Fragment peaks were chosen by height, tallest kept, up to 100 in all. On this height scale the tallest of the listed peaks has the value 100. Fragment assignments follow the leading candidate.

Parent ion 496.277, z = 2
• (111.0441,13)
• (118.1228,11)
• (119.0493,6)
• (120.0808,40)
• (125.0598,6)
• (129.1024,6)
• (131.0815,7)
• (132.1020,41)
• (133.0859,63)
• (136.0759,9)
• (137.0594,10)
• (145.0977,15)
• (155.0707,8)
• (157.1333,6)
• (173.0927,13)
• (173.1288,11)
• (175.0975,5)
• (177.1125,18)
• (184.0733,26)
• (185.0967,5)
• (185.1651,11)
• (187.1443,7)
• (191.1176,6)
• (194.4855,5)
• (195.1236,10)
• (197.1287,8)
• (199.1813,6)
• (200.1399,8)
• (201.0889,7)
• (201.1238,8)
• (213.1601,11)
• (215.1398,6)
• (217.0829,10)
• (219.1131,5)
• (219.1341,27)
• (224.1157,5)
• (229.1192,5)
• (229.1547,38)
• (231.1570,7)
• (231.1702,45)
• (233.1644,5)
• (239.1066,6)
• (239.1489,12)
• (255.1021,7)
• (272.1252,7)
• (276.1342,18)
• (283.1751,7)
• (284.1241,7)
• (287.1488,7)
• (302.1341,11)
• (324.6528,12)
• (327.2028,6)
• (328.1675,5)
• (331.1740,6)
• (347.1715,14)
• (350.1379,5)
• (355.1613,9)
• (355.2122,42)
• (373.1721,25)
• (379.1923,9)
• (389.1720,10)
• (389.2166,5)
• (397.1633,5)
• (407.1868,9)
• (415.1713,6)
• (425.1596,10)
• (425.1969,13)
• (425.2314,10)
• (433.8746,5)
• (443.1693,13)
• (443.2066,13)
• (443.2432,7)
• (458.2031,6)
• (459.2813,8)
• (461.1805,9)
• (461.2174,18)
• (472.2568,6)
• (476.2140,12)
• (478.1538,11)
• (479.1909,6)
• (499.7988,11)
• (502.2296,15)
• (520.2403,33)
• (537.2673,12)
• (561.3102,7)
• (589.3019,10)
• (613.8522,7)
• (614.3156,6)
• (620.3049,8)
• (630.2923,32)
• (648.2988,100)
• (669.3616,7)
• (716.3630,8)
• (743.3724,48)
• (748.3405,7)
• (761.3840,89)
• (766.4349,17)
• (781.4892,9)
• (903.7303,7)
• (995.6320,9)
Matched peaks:
132.10,y1
231.17,y2
173.09,b2
302.13,b3
373.17,b4
520.24,b5
648.30,b6
761.38,b7
213.16,y2-H2O
284.12,b3-H2O
355.16,b4-H2O
502.23,b5-H2O
630.29,b6-H2O
743.37,b7-H2O
145.10,a2
620.30,a6
272.13,int. AEA
347.17,int. AFQ
389.22,int. FQI
476.21,int. EAFQ
120.08,Imm-F
ID: TAEAFQIVL
Conf.: 99%
PTMs: none | Monoisotopic mass: 990.5386 Da | Source protein: Protein spinster homolog 1 (SPNS1, Q9H2V7) | Position in protein: 417-425 | Protein's organism: Homo sapiens | Measured neutral mass: 990.539 Da | Order not fixed by the main ion series: T1-A2

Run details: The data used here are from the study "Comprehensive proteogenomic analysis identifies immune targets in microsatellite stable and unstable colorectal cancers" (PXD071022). Organism: Homo sapiens. Experimental condition: material: primary tumor tissue (rectum); clinical group: rectum adenocarcinoma; extract: HLA class I peptides (W6/32 immunoprecipitation). The peptides were measured without protease digestion. Instrument: Orbitrap Ascend.